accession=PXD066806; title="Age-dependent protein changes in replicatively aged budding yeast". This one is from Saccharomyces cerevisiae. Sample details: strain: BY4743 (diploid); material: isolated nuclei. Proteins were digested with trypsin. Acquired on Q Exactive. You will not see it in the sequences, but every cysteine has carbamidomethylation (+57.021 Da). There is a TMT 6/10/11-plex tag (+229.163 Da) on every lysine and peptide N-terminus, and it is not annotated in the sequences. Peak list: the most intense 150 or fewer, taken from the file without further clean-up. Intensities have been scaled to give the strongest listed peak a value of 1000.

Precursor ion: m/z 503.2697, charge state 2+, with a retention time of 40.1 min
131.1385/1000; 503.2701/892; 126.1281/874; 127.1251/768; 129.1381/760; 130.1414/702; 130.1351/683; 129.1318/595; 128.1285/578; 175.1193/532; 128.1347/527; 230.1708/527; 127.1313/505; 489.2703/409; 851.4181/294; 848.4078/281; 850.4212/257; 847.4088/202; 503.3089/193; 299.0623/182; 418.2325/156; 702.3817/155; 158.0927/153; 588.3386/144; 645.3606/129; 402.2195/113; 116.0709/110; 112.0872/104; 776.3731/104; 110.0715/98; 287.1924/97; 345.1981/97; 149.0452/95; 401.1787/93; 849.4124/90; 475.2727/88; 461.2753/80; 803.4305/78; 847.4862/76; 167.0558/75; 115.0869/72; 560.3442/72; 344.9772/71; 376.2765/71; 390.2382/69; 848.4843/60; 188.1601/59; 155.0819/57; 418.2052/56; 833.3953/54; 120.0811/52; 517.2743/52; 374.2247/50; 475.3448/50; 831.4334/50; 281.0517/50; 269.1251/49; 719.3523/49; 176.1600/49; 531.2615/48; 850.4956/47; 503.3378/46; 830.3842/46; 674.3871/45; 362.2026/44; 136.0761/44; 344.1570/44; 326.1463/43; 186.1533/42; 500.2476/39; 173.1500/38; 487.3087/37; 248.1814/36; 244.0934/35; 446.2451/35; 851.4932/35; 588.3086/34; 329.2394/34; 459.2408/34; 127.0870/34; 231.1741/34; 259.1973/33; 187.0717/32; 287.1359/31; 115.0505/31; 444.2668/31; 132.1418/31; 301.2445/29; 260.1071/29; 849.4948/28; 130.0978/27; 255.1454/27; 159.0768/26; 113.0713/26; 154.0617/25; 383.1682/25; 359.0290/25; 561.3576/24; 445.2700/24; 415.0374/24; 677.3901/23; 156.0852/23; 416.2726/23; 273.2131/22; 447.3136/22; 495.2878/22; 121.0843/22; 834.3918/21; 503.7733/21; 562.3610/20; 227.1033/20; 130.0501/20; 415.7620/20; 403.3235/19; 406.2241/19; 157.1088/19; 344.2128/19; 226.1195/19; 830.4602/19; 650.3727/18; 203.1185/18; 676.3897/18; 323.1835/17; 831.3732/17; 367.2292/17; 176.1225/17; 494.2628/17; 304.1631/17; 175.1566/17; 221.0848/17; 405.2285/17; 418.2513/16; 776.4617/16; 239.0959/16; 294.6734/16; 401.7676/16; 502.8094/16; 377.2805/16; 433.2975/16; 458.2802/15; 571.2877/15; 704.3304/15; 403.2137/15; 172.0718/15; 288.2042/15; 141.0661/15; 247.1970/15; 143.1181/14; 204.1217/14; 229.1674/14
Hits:
1) GMAVGGER (0.99)
Mods: only the fixed ones | Elemental formula: C38[13C]4H73N12[15N]O13S | Bond coverage: 7 of 7 | Observed mass: 1004.525 Da | Peptide ends: one end was not made by the enzyme
Peak assignments: imm(R-NH3) 112.0872, reporter ion 126.1281, reporter ion 127.1251, reporter ion 127.1313, reporter ion 128.1285, reporter ion 128.1347, reporter ion 129.1318, reporter ion 129.1381, reporter ion 130.1351, reporter ion 130.1414, reporter ion 131.1385, reporter ion iso1 132.1418, y1-H2O+ 157.1088, y1-NH3+ 158.0927, y1+ 175.1193, y1+ iso1 176.1225, intact tag 230.1708, intact tag iso1 231.1741, internal-GGE 244.0934, a1+ 259.1973, y2-NH3+ 287.1359, b1+ 287.1924, y2+ 304.1631, y3-NH3+ 344.1570, a2+ 390.2382, y4-NH3+ 401.1787, y4+ 418.2052, b2+ 418.2325, a3+ 461.2753, b3+ 489.2703, parent-H2O++ 494.2628, y5-NH3+ 500.2476, parent++ 503.2701, parent++ iso1 503.7733, y5+ 517.2743, a4+ 560.3442, y6-NH3+ 571.2877, y6+ 588.3086, b4+ 588.3386, b5+ 645.3606, a6+ 674.3871, b6+ 702.3817, y7+ 719.3523